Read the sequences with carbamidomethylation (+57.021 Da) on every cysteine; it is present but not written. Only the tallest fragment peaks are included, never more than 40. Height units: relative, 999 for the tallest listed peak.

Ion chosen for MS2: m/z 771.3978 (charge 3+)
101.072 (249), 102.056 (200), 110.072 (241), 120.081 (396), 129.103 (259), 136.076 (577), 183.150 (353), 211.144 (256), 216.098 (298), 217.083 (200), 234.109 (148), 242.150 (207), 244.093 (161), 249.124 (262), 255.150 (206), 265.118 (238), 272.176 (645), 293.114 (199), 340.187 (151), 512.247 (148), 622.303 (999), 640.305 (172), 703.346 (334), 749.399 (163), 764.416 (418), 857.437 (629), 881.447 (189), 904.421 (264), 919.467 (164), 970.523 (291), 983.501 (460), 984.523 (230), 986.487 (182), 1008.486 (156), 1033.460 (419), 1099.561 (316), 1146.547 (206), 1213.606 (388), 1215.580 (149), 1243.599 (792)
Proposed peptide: VRELETEIENISSTHVQLQS [0.90]
Modified residues: none
Chemical formula: C97H162N28O37
Theoretical neutral mass: 2311.1656 Da
Precursor error: +2.6 ppm
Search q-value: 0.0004
Source protein: Major antigen-like (LOC116302485, A0A6P8ILG1)
Position in protein: 418-437
Neutral mass: 2311.172 Da
Fragment matches: 101.072 immonium Q; 102.056 immonium E; 110.072 immonium H; 216.098 y2-H2O; 217.083 y2-NH3; 234.109 y2; 857.437 b7; 881.447 y8-H2O; 919.467 b16^2; 970.523 b8; 983.501 b17^2; 986.487 y9; 1099.561 b9; 1213.606 b10

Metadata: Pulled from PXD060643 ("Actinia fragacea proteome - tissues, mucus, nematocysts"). Derived from Actinia fragacea. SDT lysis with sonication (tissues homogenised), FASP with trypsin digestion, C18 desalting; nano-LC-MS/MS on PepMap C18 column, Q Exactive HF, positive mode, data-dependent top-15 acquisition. Sample conditions: extract: SDT buffer protein extract, trypsin digest. The digesting enzyme was trypsin. Fragment spectra were generated by HCD and measured on Q Exactive HF.